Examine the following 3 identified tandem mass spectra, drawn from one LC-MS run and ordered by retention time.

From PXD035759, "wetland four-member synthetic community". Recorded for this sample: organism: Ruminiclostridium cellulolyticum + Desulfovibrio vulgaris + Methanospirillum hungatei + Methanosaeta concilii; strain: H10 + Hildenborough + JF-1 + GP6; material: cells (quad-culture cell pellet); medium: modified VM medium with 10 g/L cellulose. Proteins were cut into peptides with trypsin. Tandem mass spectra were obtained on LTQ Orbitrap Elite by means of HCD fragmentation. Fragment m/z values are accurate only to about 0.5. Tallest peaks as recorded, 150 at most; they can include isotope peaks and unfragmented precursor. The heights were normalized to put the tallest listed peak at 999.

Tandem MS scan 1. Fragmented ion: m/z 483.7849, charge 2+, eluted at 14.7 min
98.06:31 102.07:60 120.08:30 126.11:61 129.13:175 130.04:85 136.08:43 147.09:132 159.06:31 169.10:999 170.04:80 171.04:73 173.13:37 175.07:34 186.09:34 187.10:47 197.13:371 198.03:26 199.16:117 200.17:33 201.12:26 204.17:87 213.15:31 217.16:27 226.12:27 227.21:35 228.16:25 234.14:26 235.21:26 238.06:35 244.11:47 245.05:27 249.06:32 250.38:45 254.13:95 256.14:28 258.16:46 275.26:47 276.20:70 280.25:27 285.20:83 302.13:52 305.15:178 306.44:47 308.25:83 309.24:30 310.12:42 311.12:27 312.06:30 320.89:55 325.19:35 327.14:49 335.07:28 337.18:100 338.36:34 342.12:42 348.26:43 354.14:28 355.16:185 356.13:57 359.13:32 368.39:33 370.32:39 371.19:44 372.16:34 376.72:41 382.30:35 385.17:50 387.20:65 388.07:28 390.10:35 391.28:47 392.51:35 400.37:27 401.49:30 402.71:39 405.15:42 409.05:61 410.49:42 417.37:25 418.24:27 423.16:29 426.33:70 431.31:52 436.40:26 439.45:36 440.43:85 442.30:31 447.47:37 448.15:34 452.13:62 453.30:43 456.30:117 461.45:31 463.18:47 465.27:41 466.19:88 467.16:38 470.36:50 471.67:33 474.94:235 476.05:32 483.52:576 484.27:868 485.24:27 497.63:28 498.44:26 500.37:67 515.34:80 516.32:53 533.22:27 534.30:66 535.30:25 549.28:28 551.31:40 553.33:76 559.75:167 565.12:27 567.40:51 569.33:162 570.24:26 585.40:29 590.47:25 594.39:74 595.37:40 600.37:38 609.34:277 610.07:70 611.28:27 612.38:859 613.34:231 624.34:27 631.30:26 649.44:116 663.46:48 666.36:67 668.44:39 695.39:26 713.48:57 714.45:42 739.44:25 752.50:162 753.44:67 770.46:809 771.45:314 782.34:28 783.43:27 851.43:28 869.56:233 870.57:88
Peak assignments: 147.09 is y1, 204.17 is y2, 305.15 is y3, 418.24 is y4, 515.34 is y5, 612.38 is y6, 770.46 is y8, 869.56 is y9, 197.13 is b2, 254.13 is b3, 355.16 is b4, 549.28 is b6, 129.13 is y1-18, 594.39 is y6-18, 695.39 is y7-18, 752.50 is y8-18, 337.18 is b4-18, 169.10 is a2, 226.12 is a3, 474.94 is precursor-18^2+, 356.13 is b4 M+1, 613.34 is y6 M+1, 771.45 is y8 M+1, 870.57 is y9 M+1
Match: PVGTPPITGK, 99%
Source protein: cellulase (Ccel_0286, B8I593)
Location: 96-105
Order not fixed by the main ion series: none

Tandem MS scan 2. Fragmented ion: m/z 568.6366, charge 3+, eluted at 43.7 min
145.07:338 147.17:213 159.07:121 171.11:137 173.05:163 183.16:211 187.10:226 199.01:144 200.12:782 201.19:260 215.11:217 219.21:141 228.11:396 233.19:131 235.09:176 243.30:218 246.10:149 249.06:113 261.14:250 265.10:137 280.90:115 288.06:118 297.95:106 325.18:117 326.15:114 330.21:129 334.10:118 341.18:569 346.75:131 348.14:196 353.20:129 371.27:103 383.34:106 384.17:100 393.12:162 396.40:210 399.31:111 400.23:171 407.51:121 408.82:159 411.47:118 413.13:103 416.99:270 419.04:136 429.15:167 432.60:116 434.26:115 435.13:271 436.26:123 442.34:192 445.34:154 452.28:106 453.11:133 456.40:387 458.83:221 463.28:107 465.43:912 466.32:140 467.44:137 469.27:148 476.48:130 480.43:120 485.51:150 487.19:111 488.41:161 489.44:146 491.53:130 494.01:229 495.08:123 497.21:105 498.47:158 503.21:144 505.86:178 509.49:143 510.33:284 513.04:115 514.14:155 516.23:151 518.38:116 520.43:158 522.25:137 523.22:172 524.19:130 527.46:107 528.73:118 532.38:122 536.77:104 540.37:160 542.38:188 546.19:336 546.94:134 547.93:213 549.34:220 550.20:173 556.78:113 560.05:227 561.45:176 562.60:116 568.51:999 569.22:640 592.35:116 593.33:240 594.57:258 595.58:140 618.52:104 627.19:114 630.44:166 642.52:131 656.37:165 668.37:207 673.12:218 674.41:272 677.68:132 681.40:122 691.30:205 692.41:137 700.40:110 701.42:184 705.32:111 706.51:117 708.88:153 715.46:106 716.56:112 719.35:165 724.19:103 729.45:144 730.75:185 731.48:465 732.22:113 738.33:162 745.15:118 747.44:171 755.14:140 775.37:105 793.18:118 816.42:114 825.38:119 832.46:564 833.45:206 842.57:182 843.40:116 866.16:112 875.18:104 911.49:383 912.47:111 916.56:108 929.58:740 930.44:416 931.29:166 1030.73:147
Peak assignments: 546.19 is y4, 731.48 is y6, 832.46 is y7, 929.58 is y8, 465.43 is y8^2+, 228.11 is b2, 341.18 is b3, 488.41 is b4, 775.37 is b7, 200.12 is a2, 674.41 is y5 or b6, 833.45 is y7 M+1, 930.44 is y8 M+1
Match: NLIFSVTPTGQELQ[Deamidated]R, 95%
Source protein: Extracellular solute-binding protein family 5 (Ccel_1768, B8I2X6)
Location: 278-292
Order not fixed by the main ion series: N1-L2, S5-T7, G10-Q11, E12-R15

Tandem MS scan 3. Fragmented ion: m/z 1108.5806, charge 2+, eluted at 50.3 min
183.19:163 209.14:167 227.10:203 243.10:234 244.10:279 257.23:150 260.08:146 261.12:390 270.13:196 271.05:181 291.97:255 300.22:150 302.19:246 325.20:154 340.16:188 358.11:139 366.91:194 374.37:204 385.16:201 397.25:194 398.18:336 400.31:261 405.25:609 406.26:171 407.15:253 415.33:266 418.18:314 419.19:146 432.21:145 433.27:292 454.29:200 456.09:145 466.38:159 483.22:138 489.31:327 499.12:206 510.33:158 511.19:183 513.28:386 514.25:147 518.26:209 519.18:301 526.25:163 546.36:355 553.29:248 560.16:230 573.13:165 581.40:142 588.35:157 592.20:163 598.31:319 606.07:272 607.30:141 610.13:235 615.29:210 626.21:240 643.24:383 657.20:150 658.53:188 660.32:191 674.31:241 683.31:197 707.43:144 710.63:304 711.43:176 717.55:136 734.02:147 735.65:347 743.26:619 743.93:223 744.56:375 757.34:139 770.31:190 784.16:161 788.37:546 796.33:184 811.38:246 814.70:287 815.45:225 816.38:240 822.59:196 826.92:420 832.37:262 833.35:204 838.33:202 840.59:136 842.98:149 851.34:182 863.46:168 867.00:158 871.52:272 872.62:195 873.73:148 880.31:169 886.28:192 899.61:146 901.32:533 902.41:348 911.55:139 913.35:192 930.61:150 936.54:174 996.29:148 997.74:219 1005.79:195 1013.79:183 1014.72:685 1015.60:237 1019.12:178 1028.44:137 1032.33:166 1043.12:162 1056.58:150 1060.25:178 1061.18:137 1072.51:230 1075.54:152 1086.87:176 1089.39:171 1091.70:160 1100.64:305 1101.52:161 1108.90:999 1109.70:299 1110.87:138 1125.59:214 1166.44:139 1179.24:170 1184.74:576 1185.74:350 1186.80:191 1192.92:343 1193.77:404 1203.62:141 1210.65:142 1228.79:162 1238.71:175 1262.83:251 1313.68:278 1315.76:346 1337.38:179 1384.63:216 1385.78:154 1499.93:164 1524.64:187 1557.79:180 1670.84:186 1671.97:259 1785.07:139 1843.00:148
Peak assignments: 261.12 is y2, 374.37 is y3, 489.31 is y4, 674.31 is y6, 788.37 is y7, 1014.72 is y9, 1184.74 is y11, 1313.68 is y12, 1384.63 is y13, 1499.93 is y14, 1670.84 is y16, 433.27 is b3, 546.36 is b4, 660.32 is b5, 717.55 is b6, 832.37 is b7, 1315.76 is b12, 1843.00 is b17, 243.10 is y2-18, 302.19 is b2-18, 415.33 is b3-18, 815.45 is b7-17, 405.25 is a3, 1185.74 is y11 M+1, 1385.78 is y13 M+1
Match: [Formyl]-KYLLNGDAEGIILNNADINK, 90%
Source protein: Glucanase (Ccel_1249, B8I0N0)
Location: 648-667
Order not fixed by the main ion series: K1-L3, G10-I11, N15-A16, N19-K20